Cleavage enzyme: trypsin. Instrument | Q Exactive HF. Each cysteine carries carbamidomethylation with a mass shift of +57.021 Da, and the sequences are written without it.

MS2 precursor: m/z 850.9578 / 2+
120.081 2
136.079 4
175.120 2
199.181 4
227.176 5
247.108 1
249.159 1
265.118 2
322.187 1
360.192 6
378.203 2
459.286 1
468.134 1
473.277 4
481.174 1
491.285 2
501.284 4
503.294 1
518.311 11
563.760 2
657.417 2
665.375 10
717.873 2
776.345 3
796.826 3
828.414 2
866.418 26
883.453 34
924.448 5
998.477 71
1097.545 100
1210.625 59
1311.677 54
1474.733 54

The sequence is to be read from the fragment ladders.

The precursor ion at m/z 850.9578 carries charge 2+, so its neutral mass is 1699.901 Da.

y-ion ladder, read starting at the C-terminus, from H2O plus a proton (19.018):
y1 175.120: +156.102 = R
y2 322.187: +147.067 = F
y4 518.311: +196.124 = a gap that could be P + V
y5 665.375: +147.064 = F
y ion 883.453: +218.078 = a gap that could be A + M(+15.99), or M + S
y ion 998.477: +115.024 = D
y ion 1097.545: +99.068 = V
y ion 1210.625: +113.080 = L/I
y ion 1311.677: +101.052 = T
y ion 1474.733: +163.056 = Y
Last y ion to MH+: 226.18 = tentatively L/I + L/I

Beginning at a proton (1.007), read the b ions from the N-terminus:
b2 227.176: +226.169 = tentatively L/I + L/I
b4 491.285: +264.109 = a gap that could be T + Y

What the steps support is <226.169>YTLVD<218.078>F<196.124>FR; they leave the rest open. Leu and Ile weigh the same, so both are written L.

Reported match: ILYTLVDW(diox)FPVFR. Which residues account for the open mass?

226.169: IL, 226.168 by calculation
218.078: W(diox), 218.069 by calculation
196.124: PV, 196.121 by calculation
The whole peptide comes to 1699.897 Da, against 1699.901 measured.

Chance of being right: 90%
Peak assignments: 1097.545 -> y8, 998.477 -> y7, 1210.625 -> y9, 1474.733 -> y11, 1311.677 -> y10, 883.453 -> y6, 866.418 -> y6-NH3, 518.311 -> y4, 665.375 -> y5, 360.192 -> internal-LYT-H2O, 227.176 -> b2, 199.181 -> a2, 501.284 -> y4-NH3, 473.277 -> b4-H2O, 378.203 -> internal-LYT, 491.285 -> b4, 120.081 -> imm. F, 175.120 -> y1, 265.118 -> internal-YT, 247.108 -> internal-YT-H2O, 481.174 -> internal-DW(diox)F, 322.187 -> y2